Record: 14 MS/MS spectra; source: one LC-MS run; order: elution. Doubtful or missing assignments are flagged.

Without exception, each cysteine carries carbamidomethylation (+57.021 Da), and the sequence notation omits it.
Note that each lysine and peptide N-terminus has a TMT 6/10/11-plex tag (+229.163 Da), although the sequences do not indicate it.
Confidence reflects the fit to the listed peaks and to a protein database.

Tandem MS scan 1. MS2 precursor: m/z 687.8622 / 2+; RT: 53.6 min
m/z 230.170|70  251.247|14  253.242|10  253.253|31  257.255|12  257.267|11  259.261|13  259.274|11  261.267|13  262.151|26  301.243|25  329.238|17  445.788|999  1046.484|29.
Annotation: 262.151 [y2], 1046.484 [y9], 329.238 [b1], 301.243 [a1], 230.170 [cleaved tag]
Assignment: VPNTTQQDSR (60%)

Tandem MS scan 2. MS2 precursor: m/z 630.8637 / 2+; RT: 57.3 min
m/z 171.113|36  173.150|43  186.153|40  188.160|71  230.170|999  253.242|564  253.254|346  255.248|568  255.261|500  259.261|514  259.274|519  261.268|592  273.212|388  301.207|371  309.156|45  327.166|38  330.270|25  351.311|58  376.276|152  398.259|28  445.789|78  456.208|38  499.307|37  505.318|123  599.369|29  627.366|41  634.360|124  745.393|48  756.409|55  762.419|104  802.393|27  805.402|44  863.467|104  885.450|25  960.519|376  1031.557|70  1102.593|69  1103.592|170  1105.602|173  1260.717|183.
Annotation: 376.276 [y1], 505.318 [y2], 634.360 [y3], 762.419 [y4], 863.467 [y5], 960.519 [y6], 301.207 [b1], 398.259 [b2], 499.307 [b3], 627.366 [b4], 756.409 [b5], 885.450 [b6], 745.393 [y4-NH3], 273.212 [a1], 599.369 [a4], 1260.717 [parent], 309.156 [internal PTQ-H2O], 327.166 [internal PTQ], 456.208 [internal PTQE], 230.170 [cleaved tag]
Assignment: APTQEEK (99%)
Calculated mass: 1259.7127 Da
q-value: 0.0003
From protein: Small subunit ribosomal protein S7 (MGAL_10B003314, A0A8B6E118)
Protein's organism: Mytilus galloprovincialis

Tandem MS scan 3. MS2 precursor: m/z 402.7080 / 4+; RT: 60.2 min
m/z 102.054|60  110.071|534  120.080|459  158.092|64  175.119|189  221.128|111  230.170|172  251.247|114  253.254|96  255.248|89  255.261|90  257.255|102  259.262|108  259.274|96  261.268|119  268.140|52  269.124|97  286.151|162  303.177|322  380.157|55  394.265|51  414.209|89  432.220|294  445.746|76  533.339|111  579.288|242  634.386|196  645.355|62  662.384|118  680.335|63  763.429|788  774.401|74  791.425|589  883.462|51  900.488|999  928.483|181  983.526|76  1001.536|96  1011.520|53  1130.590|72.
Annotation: 175.119 [y1], 303.177 [y2], 432.220 [y3], 579.288 [y4], 680.335 [y5], 533.339 [b2], 662.384 [b3], 791.425 [b4], 928.483 [b5], 158.092 [y1-NH3], 286.151 [y2-NH3], 414.209 [y3-H2O], 645.355 [b3-NH3], 774.401 [b4-NH3], 1011.520 [b6-H2O], 634.386 [a3], 763.429 [a4], 900.488 [a5], 102.054 [immonium E], 110.071 [immonium H], 120.080 [immonium F], 230.170 [cleaved tag]
Assignment: FREEHTFEQR (99%)
Calculated mass: 1606.8055 Da
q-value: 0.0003
From protein: GABA(A) receptor-associated protein (MGAL_10B045877, A0A8B6FYT9)
Protein's organism: Mytilus galloprovincialis

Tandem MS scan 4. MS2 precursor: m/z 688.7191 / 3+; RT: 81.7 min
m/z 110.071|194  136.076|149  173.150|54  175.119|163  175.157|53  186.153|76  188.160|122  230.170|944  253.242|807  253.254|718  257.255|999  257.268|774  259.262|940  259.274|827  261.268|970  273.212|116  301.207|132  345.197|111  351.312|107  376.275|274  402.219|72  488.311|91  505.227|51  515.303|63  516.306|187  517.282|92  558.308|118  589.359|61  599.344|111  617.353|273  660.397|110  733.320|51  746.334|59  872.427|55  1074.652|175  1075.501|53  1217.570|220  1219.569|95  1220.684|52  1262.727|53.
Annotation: 376.275 [y1], 1074.652 [y5], 1262.727 [y7], 301.207 [b1], 517.282 [b3], 273.212 [a1], 230.170 [cleaved tag]
Assignment: ATDGDLTSPEKDK (90%)
Calculated mass: 2063.1355 Da
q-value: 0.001
From protein: Protocadherin Fat 4 (MGAL_10B040811, A0A8B6CNR6)
Protein's organism: Mytilus galloprovincialis

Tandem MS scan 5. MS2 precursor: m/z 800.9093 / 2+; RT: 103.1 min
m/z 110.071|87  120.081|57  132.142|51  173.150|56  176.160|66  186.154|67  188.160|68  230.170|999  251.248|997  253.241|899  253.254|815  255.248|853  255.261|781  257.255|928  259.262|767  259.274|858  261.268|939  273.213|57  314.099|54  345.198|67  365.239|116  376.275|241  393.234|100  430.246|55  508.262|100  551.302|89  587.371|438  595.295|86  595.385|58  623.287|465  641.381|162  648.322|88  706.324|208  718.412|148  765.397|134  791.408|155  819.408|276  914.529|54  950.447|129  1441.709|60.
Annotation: 376.275 [y1], 587.371 [y3], 718.412 [y4], 393.234 [b1], 508.262 [b2], 623.287 [b3], 914.529 [y6-CH4SO], 706.324 [b4-CH4SO], 819.408 [b5-CH4SO], 950.447 [b6-CH4SO], 365.239 [a1], 595.295 [a3], 230.170 [cleaved tag]
Assignment: YDDM(ox)IMPNK (90%)
Calculated mass: 1599.8042 Da
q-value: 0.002

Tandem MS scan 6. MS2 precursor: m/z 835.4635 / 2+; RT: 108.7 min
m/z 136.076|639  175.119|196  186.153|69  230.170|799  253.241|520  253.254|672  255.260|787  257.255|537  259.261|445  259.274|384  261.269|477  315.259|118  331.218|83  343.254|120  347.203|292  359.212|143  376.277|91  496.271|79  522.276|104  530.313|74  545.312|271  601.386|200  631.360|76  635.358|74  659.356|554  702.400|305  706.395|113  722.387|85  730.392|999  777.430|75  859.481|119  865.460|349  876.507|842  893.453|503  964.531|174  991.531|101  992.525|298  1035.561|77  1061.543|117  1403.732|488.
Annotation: 376.277 [y1], 601.386 [y3], 964.531 [y6], 1035.561 [y7], 359.212 [b1], 522.276 [b2], 635.358 [b3], 706.395 [b4], 777.430 [b5], 331.218 [a1], 136.076 [immonium Y], 230.170 [cleaved tag]
Assignment: EYIAAYEPQK (90%)
Calculated mass: 1668.9129 Da
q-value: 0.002

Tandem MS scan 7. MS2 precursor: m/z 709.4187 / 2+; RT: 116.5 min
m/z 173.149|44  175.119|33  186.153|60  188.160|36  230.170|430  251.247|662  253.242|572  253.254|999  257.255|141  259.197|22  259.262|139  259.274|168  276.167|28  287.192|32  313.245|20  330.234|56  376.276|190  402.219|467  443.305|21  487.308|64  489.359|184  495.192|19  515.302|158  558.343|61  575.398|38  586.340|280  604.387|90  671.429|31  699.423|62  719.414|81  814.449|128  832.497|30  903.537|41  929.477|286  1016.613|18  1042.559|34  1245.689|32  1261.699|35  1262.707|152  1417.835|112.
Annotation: 376.276 [y1], 489.359 [y2], 604.387 [y3], 719.414 [y4], 832.497 [y5], 903.537 [y6], 1016.613 [y7], 287.192 [b1], 402.219 [b2], 515.302 [b3], 586.340 [b4], 699.423 [b5], 814.449 [b6], 929.477 [b7], 1042.559 [b8], 259.197 [a1], 487.308 [a3], 558.343 [a4], 671.429 [a5], 1417.835 [parent], 230.170 [cleaved tag]
Assignment: GDIALDDIK (50%) or GDIAIDDIK (50%)

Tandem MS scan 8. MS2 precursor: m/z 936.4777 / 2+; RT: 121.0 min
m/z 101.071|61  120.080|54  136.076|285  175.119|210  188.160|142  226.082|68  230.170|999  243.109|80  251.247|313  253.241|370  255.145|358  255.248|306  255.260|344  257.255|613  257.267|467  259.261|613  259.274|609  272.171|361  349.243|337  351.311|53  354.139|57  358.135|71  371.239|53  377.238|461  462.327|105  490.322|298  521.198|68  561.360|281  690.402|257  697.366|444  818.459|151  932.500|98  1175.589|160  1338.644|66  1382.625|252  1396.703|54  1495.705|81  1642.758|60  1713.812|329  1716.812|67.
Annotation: 175.119 [y1], 272.171 [y2], 371.239 [y3], 697.366 [y5], 1382.625 [y11], 1495.705 [y12], 377.238 [b1], 490.322 [b2], 561.360 [b3], 690.402 [b4], 818.459 [b5], 932.500 [b6], 1175.589 [b8], 1338.644 [b9], 255.145 [y2-NH3], 349.243 [a1], 462.327 [a2], 243.109 [internal QN], 358.135 [internal NQD], 521.198 [internal NQDY], 101.071 [immonium Q], 120.080 [immonium F], 136.076 [immonium Y], 230.170 [cleaved tag]
Assignment: FIAEQNQDYYVPR (99%)
Calculated mass: 1870.9417 Da
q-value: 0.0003
From protein: Ras modification protein ERF4 (MGAL_10B035129, A0A8B6BKG7)
Protein's organism: Mytilus galloprovincialis

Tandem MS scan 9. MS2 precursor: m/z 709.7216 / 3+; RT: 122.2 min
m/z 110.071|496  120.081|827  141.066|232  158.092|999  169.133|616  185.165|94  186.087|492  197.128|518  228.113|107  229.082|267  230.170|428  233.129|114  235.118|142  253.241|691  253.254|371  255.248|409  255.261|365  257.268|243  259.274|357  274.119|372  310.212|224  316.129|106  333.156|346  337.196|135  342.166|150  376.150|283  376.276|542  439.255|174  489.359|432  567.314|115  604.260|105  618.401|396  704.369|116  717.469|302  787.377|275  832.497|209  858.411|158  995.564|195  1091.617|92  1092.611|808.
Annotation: 376.276 [y1], 618.401 [y3], 717.469 [y4], 787.377 [b7], 858.411 [b8], 230.170 [cleaved tag]
Assignment: GAAGADDAVAPMPGVIEK (85%)
Calculated mass: 2126.1447 Da
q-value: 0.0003
From protein: 3-methylcrotonyl-CoA carboxylase alpha subunit (MGAL_10B020298, A0A8B6HQN1)
Protein's organism: Mytilus galloprovincialis

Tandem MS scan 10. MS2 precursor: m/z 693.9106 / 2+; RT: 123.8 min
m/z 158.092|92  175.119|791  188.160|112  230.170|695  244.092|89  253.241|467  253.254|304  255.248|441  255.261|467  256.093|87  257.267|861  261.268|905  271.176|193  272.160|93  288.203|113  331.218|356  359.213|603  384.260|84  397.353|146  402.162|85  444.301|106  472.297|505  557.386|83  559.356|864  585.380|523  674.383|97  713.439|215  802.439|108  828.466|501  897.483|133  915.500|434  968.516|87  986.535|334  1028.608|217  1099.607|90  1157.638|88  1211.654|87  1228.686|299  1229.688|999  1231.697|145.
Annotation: 175.119 [y1], 288.203 [y2], 559.356 [y5], 674.383 [y6], 802.439 [y7], 1028.608 [y9], 359.213 [b1], 472.297 [b2], 585.380 [b3], 713.439 [b4], 828.466 [b5], 915.500 [b6], 986.535 [b7], 158.092 [y1-NH3], 271.176 [y2-NH3], 384.260 [y3-NH3], 897.483 [b6-H2O], 968.516 [b7-H2O], 331.218 [a1], 444.301 [a2], 557.386 [a3], 244.092 [internal QD], 272.160 [internal SAL], 402.162 [internal QDSA], 230.170 [cleaved tag]
Assignment: ELLQDSALIR (99%)
Calculated mass: 1385.8081 Da
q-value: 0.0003

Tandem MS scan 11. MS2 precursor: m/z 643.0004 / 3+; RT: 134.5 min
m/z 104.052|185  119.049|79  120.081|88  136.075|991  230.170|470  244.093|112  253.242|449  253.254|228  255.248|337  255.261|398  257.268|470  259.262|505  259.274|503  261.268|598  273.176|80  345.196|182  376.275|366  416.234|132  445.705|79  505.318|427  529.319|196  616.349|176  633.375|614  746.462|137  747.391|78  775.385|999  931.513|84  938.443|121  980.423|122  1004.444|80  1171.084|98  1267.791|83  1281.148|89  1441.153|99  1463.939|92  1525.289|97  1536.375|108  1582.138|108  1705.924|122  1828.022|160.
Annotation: 376.275 [y1], 505.318 [y2], 633.375 [y3], 746.462 [y4], 345.196 [b1], 416.234 [b2], 529.319 [b3], 775.385 [b5], 938.443 [b6], 616.349 [y3-NH3], 747.391 [a5], 244.093 [internal NE], 104.052 [immonium M], 136.075 [immonium Y], 230.170 [cleaved tag]
Assignment: DAIDMYNEIQEK (99%)
Calculated mass: 1925.9810 Da
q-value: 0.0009
From protein: Small ribosomal subunit protein mS39 (MGAL_10B016684, A0A8B6H645)
Protein's organism: Mytilus galloprovincialis

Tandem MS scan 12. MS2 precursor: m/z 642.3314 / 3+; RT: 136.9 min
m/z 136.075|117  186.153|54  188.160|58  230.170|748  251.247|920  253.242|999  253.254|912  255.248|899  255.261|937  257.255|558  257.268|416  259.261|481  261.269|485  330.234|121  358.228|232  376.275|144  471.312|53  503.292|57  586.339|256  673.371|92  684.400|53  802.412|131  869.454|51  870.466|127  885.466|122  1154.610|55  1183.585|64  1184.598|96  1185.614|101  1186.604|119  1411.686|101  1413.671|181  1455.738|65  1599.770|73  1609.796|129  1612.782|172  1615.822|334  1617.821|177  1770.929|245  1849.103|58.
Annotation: 503.292 [y4], 358.228 [b1], 586.339 [b3], 673.371 [b4], 802.412 [b5], 330.234 [a1], 136.075 [immonium Y], 230.170 [cleaved tag]
Assignment: QVESEAASYLDQISR (90%)
Calculated mass: 1923.9741 Da
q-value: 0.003
From protein: Proteasome activator subunit 3 (PA28 gamma) (MGAL_10B054758, A0A8B6DUQ9)
Protein's organism: Mytilus galloprovincialis

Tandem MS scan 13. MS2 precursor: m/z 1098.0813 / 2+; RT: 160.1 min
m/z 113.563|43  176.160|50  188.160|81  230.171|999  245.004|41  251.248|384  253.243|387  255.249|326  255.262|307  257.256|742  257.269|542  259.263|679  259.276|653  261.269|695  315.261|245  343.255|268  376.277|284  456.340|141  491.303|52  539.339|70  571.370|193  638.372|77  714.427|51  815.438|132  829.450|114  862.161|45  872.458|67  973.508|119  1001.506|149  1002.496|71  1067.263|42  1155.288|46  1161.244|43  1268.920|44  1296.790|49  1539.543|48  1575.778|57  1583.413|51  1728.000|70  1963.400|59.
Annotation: 376.277 [y1], 491.303 [y2], 638.372 [y3], 343.255 [b1], 456.340 [b2], 571.370 [b3], 815.438 [b5], 872.458 [b6], 1001.506 [b7], 315.261 [a1], 973.508 [a7], 230.171 [cleaved tag]
Assignment: ILDEDGEVSQELFDK (99%)
Calculated mass: 2194.1411 Da
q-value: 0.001
From protein: Calcium-transporting ATPase (MGAL_10B079547, A0A8B6CYD5)
Protein's organism: Mytilus galloprovincialis

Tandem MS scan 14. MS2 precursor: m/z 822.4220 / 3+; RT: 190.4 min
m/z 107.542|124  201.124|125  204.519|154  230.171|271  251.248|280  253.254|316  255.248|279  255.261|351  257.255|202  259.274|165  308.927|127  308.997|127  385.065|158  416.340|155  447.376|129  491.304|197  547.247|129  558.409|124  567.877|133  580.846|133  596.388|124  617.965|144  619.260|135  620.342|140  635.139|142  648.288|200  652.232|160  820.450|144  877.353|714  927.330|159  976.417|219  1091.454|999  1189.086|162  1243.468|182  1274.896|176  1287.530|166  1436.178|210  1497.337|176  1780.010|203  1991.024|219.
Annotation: 491.304 [y2], 620.342 [y3], 820.450 [y5], 648.288 [b3], 877.353 [b5], 976.417 [b6], 1091.454 [b7], 230.171 [cleaved tag]
Assignment: ECENDVDIASIVASIEDK (90%)
Calculated mass: 2464.2409 Da
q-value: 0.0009

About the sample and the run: Sampled organism(s): Mytilus galloprovincialis. Sample conditions: material: oocytes; multiplexed conditions: seawater control, DMSO 1.5 M, ethylene glycol 1.5 M, each cryoprotectant with flash freezing or monitored slow freezing; fraction: 3. For digestion, trypsin was used. Instrument | LTQ Orbitrap Elite.